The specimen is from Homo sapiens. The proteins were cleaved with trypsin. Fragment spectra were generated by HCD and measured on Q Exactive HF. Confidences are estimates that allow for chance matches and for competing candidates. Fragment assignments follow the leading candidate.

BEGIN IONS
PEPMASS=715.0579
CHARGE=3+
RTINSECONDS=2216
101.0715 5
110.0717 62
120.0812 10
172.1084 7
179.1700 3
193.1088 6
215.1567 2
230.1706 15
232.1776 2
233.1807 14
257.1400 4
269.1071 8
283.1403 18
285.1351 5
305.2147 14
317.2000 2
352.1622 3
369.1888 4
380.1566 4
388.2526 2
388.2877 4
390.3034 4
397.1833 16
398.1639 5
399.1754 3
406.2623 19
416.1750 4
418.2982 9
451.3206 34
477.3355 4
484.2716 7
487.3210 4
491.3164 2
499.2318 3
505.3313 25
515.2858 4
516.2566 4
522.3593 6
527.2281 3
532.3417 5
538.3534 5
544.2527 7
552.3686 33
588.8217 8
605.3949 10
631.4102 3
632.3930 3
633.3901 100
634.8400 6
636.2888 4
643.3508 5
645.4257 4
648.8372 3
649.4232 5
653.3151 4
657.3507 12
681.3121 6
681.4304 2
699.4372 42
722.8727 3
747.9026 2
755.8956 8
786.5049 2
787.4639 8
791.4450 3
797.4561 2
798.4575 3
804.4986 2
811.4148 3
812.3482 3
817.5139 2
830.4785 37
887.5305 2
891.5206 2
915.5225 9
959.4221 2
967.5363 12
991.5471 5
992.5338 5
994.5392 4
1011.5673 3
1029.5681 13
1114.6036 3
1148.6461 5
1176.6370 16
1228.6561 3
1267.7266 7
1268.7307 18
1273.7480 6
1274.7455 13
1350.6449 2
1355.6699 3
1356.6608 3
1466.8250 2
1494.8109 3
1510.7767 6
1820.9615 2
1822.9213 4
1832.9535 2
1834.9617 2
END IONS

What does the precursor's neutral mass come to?
2142.152 Da. Working: subtract the proton mass 1.00728 from the m/z, then multiply by 3.

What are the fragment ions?
451.3206 = y1, 552.3686 = y2, 699.4372 = y3, 830.4785 = y4, 967.5363 = y5, 484.2716 = y5²⁺, 1114.6036 = y6, 1228.6561 = y7, 1510.7767 = y10, 755.8956 = y10²⁺, 406.2623 = b1, 505.3313 = b2, 633.3901 = b3, 787.4639 = b5, 915.5225 = b6, 1029.5681 = b7, 1176.6370 = b8, 657.3507 = b9²⁺, 722.8727 = b10²⁺, 681.4304 = y3-H2O, 811.4148 = y11-NH3²⁺, 487.3210 = b2-H2O, 648.8372 = b9-NH3²⁺, 477.3355 = a2, 605.3949 = a3, 887.5305 = a6, 1148.6461 = a8, 257.1400 = int FH-CO, 269.1071 = int HM, 283.1403 = int QPG, 285.1351 = int FH, 397.1833 = int PGQN, 399.1754 = int NFH, 416.1750 = int FHM, 544.2527 = int PGQNF, 681.3121 = int PGQNFH, 101.0715 = immonium Q, 110.0717 = immonium H, 120.0812 = immonium F, 305.2147 = whole tag

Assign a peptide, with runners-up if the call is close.
[TMTpro]-TVQPGQNFHMFTK[TMTpro]
Estimated confidence: 99%
Could also be: n/a

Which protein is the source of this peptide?
Proteasome subunit alpha type-5 (PSMA5, P28066), residues 219 to 231.